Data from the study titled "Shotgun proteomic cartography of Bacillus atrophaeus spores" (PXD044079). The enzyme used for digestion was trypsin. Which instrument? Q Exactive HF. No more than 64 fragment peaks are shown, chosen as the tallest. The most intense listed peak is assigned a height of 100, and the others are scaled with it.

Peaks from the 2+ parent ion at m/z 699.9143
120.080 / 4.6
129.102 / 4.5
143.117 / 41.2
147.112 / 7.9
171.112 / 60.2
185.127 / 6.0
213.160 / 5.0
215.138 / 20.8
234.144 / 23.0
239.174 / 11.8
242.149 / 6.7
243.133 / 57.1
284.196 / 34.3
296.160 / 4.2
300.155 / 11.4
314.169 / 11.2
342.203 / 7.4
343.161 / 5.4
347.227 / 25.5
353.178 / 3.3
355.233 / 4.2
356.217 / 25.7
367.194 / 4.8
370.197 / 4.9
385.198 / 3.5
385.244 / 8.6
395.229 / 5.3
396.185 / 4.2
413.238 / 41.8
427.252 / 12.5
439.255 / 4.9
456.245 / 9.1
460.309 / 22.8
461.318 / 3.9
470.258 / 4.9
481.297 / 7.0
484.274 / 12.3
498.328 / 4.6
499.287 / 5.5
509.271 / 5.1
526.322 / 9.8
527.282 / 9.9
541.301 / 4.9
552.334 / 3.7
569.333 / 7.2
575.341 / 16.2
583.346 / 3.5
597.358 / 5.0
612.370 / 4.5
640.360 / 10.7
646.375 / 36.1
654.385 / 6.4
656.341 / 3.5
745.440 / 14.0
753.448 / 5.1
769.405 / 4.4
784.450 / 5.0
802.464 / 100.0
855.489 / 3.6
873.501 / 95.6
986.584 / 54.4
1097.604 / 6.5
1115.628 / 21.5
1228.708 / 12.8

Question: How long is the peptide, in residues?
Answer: 14 amino acid residues.

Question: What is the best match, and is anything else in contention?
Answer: AVLELAGVADILSK (high)

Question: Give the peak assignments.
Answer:
ion	m/z
y8+	802.464
y9+	873.501
b2+	171.112
int(LE)	243.133
y10+	986.584
b4+	413.238
a2+	143.117
y6+	646.375
b3+	284.196
int(LEL)	356.217
y3+	347.227
y2+	234.144
y4+	460.309
y11+	1115.628
int(LE-CO)	215.138
y5+	575.341
y7+	745.440
y12+	1228.708
int(LELA)	427.252
int(ADI)	300.155
int(ELA)	314.169
b5+	526.322
a4+	385.244
y1+	147.112
int(VLE)	342.203
int(LAG)	242.149
b7+	654.385
int(LA)	185.127
int(GVAD)	343.161
b4-H2O+	395.229
b8+	753.448
int(VL)	213.160
b6+	597.358
y8-H2O+	784.450
a5+	498.328
y1-H2O+	129.102
int(ELA-H2O)	296.160
y9-H2O+	855.489